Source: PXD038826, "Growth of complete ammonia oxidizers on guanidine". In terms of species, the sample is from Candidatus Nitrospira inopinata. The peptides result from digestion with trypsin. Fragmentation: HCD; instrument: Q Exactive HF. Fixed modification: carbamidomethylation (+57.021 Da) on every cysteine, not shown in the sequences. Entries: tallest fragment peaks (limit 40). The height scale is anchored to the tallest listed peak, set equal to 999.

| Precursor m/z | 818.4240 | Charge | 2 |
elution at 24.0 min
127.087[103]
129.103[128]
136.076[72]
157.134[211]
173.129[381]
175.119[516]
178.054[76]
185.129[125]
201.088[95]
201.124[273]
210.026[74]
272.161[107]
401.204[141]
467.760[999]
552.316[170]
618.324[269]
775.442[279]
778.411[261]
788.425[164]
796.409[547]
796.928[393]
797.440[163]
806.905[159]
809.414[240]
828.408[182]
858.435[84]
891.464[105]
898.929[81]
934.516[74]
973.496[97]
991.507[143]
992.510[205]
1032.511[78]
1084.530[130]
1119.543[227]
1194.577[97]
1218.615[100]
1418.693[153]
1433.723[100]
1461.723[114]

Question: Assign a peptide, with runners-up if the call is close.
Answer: TVAEVSDRPELTYR, probability 0.99

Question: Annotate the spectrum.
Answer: Y immonium at 136.076, a2 at 173.129, y1 at 175.119, int. AE at 201.088, b2 at 201.124, b3 at 272.161, b4 at 401.204, y7^2 at 467.760, y4 at 552.316, y10^2 at 618.324, y6 at 778.411, parent-18^2 at 809.414, b8 at 858.435, y7 at 934.516, y8-17 at 1032.511, b10 at 1084.530, y9-17 at 1119.543, y10-17 at 1218.615, y12-17 at 1418.693, a13 at 1433.723, b13 at 1461.723